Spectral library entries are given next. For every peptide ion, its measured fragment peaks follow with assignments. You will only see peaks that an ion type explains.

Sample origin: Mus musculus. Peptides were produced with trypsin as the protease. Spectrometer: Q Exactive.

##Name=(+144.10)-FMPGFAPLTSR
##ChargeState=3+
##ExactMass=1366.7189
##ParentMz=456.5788
mz  Abund  assignment
573.335  100  y5
120.081  81  imm. F
577.292  65  b4
476.282  46  y4
363.198  46  y3
423.218  44  b2
183.149  33  PL-CO internal
292.178  29  b1
175.119  25  y1
696.366  22  a5
145.109  21  intact tag
287.171  20  y5^2
211.144  16  PL internal
724.361  13  b5
245.124  9  y2-NH3
346.172  8  y3-NH3
158.092  8  y1-NH3
644.373  8  y6
556.309  8  y5-NH3
555.325  7  y5-H2O
312.191  6  PLT internal
262.151  6  y2
264.182  6  a1
458.272  6  y4-H2O
395.224  5  a2
155.082  4  PG internal
345.188  4  y3-H2O
189.087  4  TS internal
215.139  4  LT internal
302.150  4  PGF internal
Confidence in the match: near certain